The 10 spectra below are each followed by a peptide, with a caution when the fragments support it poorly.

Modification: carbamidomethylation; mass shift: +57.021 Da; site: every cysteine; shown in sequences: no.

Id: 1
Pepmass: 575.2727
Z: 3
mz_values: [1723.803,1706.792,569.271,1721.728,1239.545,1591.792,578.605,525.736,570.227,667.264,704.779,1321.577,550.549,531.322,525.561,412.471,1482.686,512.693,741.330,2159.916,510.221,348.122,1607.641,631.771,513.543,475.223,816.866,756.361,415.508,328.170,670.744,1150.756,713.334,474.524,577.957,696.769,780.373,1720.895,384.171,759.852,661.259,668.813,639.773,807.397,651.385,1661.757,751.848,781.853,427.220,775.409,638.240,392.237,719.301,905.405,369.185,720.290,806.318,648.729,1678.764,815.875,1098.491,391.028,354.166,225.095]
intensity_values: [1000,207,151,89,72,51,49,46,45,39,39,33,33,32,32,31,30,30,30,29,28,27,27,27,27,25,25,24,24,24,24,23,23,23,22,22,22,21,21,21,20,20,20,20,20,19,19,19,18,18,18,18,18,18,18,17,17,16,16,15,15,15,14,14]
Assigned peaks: 354.166 = b3-H2O+ | 531.322 = y4+ | 569.271 = parent-H2O+++ | 1239.545 = y10+ | 1321.577 = b11+ | 1723.803 = parent+
Proposed sequence: EIEIDIEPTDKVER + a calcium ion in place of two protons (+37.947 Da) (site open) [0.40]; or anything else [0.60]

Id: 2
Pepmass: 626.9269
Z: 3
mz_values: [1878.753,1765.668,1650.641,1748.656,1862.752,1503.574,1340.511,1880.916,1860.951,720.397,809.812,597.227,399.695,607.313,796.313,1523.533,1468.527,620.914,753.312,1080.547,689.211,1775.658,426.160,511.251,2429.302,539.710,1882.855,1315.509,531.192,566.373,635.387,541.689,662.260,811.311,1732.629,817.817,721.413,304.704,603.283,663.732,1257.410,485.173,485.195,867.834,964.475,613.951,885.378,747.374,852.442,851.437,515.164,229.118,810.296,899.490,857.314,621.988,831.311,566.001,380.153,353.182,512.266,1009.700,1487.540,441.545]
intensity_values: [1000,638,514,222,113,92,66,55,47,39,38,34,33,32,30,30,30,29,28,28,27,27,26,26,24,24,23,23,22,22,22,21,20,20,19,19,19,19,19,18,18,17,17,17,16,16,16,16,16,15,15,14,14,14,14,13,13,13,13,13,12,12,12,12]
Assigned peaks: 229.118 = b2+ | 426.160 = int. DFY | 539.710 = y8++ | 597.227 = y9++ | 620.914 = parent-H2O+++ | 1340.511 = y10+ | 1503.574 = y11+ | 1650.641 = y12+ | 1732.629 = b13+ | 1748.656 = y13-NH3+ | 1765.668 = y13+ | 1878.753 = parent+
Proposed sequence: IDFYFDENPYFENK + a potassium ion in place of a proton (+37.956 Da) (site open) [0.90]

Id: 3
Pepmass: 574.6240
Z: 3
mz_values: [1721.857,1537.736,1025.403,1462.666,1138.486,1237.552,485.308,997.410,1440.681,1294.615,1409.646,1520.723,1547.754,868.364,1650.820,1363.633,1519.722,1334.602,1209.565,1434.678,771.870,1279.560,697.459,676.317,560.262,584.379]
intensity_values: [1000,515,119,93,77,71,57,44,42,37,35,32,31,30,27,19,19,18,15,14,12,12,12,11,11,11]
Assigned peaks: 485.308 = y4+ | 584.379 = y5+ | 697.459 = y6+ | 997.410 = a8+ | 1025.403 = b8+ | 1138.486 = b9+ | 1209.565 = a10+ | 1237.552 = b10+ | 1334.602 = b11+ | 1434.678 = a12+ | 1440.681 = y11+ | 1462.666 = b12+ | 1519.722 = y12-H2O+ | 1520.723 = y12-H2O+ isotope | 1537.736 = y12+ | 1650.820 = y13+ | 1721.857 = parent+
Proposed sequence: ALPFWNEEIVPQIK and a calcium ion in place of two protons (+37.947 Da), position not fixed by the fragments [0.90]

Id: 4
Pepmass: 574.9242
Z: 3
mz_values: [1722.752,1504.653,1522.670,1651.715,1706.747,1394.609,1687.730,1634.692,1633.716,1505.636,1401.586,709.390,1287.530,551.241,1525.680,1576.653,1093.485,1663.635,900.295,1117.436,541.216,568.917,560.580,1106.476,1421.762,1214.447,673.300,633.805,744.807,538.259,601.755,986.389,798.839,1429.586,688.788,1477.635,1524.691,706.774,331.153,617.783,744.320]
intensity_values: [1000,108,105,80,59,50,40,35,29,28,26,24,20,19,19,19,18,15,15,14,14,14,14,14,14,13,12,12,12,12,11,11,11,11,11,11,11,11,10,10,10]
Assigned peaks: 551.241 = y13+++ | 568.917 = parent-H2O+++ | 709.390 = y6+ | 1394.609 = y11+ | 1401.586 = a12+ | 1429.586 = b12+ | 1504.653 = y12-H2O+ | 1505.636 = y12-NH3+ | 1522.670 = y12+ | 1576.653 = b13+ | 1633.716 = y13-H2O+ | 1634.692 = y13-NH3+ | 1651.715 = y13+ | 1722.752 = parent+
Proposed sequence: AEQEEEFISNTLFK plus a calcium ion in place of two protons (+37.947 Da), site not determined [0.40]; or anything else [0.60]

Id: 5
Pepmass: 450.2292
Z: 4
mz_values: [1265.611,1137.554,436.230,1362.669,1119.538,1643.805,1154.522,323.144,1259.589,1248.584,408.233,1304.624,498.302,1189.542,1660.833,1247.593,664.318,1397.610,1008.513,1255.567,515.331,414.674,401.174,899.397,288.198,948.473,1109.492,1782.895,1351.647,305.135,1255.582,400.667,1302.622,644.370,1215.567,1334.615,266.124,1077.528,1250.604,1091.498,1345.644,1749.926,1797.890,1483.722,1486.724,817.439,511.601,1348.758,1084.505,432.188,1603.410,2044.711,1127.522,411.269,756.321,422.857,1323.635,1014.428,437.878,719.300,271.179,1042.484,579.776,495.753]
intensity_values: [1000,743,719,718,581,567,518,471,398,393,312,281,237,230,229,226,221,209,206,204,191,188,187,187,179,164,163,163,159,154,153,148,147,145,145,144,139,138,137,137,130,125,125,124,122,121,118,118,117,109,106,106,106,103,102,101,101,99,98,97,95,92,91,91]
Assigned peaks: 266.124 = b2+ | 271.179 = y2-NH3+ | 288.198 = y2+ | 305.135 = b3-H2O+ | 323.144 = b3+ | 408.233 = a4+ | 414.674 = b7++ | 436.230 = b4+ | 498.302 = y4-NH3+ | 515.331 = y4+ | 644.370 = y5+ | 719.300 = int. PQE(+37.95)VLN | 1119.538 = y9-H2O+ | 1137.554 = y9+ | 1154.522 = b10+ | 1247.593 = y10-H2O+ | 1248.584 = y10-NH3+ | 1265.611 = y10+ | 1345.644 = y11-NH3+ | 1362.669 = y11+ | 1397.610 = b12+ | 1643.805 = y14-NH3+ | 1660.833 = y14+ | 1797.890 = parent+
Proposed sequence: HQGLPQEVLNENLLR + a calcium ion in place of two protons (+37.947 Da) (site open) [0.90]

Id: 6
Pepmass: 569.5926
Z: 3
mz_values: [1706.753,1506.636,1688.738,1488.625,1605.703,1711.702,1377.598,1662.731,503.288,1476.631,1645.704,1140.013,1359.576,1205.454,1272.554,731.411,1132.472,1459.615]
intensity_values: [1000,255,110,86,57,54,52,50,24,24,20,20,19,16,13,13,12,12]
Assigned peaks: 503.288 = y4+ | 731.411 = y6+ | 1272.554 = y11-H2O+ | 1359.576 = y12-H2O+ | 1377.598 = y12+ | 1488.625 = y13-H2O+ | 1506.636 = y13+ | 1605.703 = y14+ | 1706.753 = parent+
Proposed sequence: TVESEAASYLDQISR with a potassium ion in place of a proton (+37.956 Da) (unlocalised) [0.40]; or anything else [0.60]

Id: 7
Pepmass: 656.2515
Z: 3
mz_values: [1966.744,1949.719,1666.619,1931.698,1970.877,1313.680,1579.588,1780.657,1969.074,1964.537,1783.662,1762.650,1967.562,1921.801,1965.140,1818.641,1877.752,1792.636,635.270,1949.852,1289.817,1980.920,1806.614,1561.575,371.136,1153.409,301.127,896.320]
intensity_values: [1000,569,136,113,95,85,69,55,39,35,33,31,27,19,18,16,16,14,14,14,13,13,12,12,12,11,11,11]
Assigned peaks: 301.127 = b2+ | 371.136 = b3-NH3+ | 1153.409 = y10+ | 1561.575 = y14-H2O+ | 1579.588 = y14+ | 1666.619 = y15+ | 1762.650 = y16-H2O+ | 1780.657 = y16+ | 1966.744 = parent+
Proposed sequence: WNSPAEEGSSDCEVFSK and a calcium ion in place of two protons (+37.947 Da), position not fixed by the fragments [0.40]; or anything else [0.60]

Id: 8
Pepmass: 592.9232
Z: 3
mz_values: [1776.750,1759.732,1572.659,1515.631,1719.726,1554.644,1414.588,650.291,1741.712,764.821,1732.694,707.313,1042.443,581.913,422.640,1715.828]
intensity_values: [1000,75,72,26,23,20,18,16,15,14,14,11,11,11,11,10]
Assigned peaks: 650.291 = y11++ | 707.313 = y6+ | 1414.588 = y12+ | 1554.644 = y14-H2O+ | 1572.659 = y14+ | 1719.726 = y15+ | 1776.750 = parent+
Proposed sequence: GFGTDEQAIIDCLGSR with a calcium ion in place of two protons (+37.947 Da) (unlocalised) [0.40]; or anything else [0.60]

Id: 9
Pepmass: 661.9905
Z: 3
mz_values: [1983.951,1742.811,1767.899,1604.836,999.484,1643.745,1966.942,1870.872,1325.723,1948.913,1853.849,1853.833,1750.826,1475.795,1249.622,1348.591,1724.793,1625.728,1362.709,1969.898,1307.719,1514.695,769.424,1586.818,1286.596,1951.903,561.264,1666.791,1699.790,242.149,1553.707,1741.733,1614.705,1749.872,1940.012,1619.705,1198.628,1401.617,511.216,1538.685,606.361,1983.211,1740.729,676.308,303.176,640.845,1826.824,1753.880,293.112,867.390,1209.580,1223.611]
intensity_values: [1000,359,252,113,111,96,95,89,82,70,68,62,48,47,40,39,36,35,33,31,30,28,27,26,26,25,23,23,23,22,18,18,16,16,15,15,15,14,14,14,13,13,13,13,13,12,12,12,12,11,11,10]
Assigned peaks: 242.149 = b2+ | 1401.617 = y13+ | 1514.695 = y14+ | 1625.728 = y15-H2O+ | 1643.745 = y15+ | 1724.793 = y16-H2O+ | 1742.811 = y16+ | 1750.826 = b16+ | 1853.849 = y17-NH3+ | 1870.872 = y17+ | 1983.951 = parent+
Proposed sequence: LQVELDNVTGLLSQSDSK and a calcium ion in place of two protons (+37.947 Da), position not fixed by the fragments [0.25]; or anything else [0.75]

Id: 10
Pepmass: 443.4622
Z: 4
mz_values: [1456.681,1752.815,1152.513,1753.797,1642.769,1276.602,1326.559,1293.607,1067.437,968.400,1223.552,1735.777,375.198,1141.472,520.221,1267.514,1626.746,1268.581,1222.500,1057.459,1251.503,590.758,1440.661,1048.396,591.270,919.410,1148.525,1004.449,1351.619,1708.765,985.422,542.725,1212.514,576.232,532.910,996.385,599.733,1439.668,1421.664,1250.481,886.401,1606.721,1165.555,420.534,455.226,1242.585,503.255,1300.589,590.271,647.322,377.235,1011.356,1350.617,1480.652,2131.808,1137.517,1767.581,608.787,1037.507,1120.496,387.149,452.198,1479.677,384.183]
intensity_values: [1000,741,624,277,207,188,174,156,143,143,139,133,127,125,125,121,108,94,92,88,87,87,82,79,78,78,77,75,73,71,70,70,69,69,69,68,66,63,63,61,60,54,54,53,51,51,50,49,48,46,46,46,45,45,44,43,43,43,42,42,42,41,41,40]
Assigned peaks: no ion series assigned
Proposed sequence: no peptide assigned

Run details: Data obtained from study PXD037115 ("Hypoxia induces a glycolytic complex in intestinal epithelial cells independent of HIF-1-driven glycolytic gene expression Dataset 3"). This one is from Homo sapiens. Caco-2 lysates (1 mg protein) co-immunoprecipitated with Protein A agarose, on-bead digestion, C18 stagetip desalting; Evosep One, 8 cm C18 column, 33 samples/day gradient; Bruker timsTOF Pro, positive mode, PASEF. The enzyme used for digestion was trypsin. The software merged each recognised isotope cluster into one peak at charge 1.